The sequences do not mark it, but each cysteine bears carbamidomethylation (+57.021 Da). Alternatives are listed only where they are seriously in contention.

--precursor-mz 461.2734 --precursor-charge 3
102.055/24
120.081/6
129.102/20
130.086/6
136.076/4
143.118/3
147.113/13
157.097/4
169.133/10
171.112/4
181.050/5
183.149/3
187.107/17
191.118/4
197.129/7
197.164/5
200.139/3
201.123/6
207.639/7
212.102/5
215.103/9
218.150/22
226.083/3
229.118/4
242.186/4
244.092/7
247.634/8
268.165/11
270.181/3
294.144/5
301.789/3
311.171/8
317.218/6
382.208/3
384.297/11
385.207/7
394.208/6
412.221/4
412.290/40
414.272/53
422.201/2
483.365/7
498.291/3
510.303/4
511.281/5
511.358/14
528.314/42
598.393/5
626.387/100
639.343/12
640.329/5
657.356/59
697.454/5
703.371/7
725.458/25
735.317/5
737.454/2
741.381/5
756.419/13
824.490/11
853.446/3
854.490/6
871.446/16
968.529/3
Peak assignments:
mz,ion
147.113,y1
218.150,y2
317.218,y3
414.272,y4
207.639,y4 2+
528.314,y5
657.356,y6
756.419,y7
871.446,y8
242.186,b2
412.290,b4
511.358,b5
626.387,b6
725.458,b7
854.490,b8
968.529,b9
129.102,y1-H2O
130.086,y1-NH3
200.139,y2-H2O
201.123,y2-NH3
511.281,y5-NH3
639.343,y6-H2O
640.329,y6-NH3
853.446,y8-H2O
384.297,a4
483.365,a5
598.393,a6
143.118,int LG-CO
169.133,int PV-CO
171.112,int LG
187.107,int VN[Deamidated]-CO
197.129,int PV
212.102,int NP
215.103,int VN[Deamidated]
226.083,int EN-H2O
229.118,int VE
244.092,int EN
268.165,int PVA
270.181,int GIV
311.171,int NPV
382.208,int NPVA
385.207,int GIVN[Deamidated]
102.055,immonium E
Peptide call: KLGIVN[Deamidated]VENPVAK
Confidence: confident, 99%
Lower-ranked matches: none
PTMs: deamidation on N6; Chemical formula: C62H108N16O19; Calculated monoisotopic mass: 1380.7977 Da; Precursor error: +0.5 ppm; Share of listed intensity explained: 86%; Backbone bonds with an ion: 10 of 12; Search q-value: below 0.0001; Protein: Guanine nucleotide exchange factor synembryn (SMACR_04831, A0A8S8ZYK4); Protein positions: 447-459; Species: Sordaria macrospora; Precursor neutral mass: 1380.798 Da

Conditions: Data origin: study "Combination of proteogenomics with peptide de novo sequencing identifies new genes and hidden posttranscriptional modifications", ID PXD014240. The sample originates from Sordaria macrospora. Sample details: strain: R19027 (wild type); genotype: wild type; genome: PRJNA391581; material: mycelium; time: 7 days; medium: BMM liquid medium; method: trypsin digestion, pH 8. Digestion was done with trypsin.